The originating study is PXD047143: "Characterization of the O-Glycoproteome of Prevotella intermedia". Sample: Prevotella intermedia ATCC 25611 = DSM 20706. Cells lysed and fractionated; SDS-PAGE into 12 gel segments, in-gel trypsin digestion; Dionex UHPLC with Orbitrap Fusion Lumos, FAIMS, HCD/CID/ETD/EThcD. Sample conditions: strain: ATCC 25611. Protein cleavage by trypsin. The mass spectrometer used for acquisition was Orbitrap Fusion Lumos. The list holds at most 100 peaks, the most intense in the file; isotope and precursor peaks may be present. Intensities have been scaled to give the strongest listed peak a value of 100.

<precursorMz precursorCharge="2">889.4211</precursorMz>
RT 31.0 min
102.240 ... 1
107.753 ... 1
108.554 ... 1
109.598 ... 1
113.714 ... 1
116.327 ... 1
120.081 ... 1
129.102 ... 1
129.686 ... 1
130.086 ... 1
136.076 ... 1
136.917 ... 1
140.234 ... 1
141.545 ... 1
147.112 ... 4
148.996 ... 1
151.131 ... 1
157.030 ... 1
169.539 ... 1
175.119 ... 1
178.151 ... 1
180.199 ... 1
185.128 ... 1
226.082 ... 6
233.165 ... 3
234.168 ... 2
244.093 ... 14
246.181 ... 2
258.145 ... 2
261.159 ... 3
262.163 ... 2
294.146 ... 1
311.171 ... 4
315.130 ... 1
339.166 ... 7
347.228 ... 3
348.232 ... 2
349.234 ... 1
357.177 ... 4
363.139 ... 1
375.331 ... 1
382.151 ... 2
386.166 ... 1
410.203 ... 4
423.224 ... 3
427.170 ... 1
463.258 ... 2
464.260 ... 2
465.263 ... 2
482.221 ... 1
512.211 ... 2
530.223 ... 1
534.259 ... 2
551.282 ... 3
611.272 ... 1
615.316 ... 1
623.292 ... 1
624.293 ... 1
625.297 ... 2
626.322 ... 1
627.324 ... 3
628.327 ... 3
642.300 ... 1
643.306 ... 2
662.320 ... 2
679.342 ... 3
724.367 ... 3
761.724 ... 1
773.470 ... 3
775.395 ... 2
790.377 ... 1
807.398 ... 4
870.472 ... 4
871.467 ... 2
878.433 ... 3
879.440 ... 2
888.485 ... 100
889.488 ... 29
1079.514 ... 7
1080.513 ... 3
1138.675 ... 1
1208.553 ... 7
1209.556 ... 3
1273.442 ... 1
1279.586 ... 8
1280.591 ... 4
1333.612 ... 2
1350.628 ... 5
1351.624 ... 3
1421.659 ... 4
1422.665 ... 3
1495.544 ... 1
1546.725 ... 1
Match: ENIAAAESNAQQQFEK (firm)
Precursor error: -0.1 ppm; Matched intensity: 35%; Residues whose order the peaks leave open: E1-N2, S8-N9, F14-E15
Matched peaks:
| m/z | ion |
|---|---|
| 147.112 | y1 |
| 423.224 | y3 |
| 551.282 | y4 |
| 679.342 | y5 |
| 807.398 | y6 |
| 878.433 | y7 |
| 1079.514 | y9 |
| 1208.553 | y10 |
| 1279.586 | y11 |
| 1350.628 | y12 |
| 1421.659 | y13 |
| 244.093 | b2 |
| 357.177 | b3 |
| 129.102 | y1-H2O |
| 130.086 | y1-NH3 |
| 258.145 | y2-H2O |
| 534.259 | y4-NH3 |
| 662.320 | y5-NH3 |
| 790.377 | y6-NH3 |
| 1333.612 | y12-NH3 |
| 226.082 | b2-H2O |
| 339.166 | b3-H2O |
| 410.203 | b4-H2O |
| 482.221 | b5-NH3 |
| 185.128 | int IA |
| 120.081 | imm F |
| 879.440 | y7 isotope |
| 1080.513 | y9 isotope |
| 1209.556 | y10 isotope |
| 1280.591 | y11 isotope |
| 1351.624 | y12 isotope |
| 1422.665 | y13 isotope |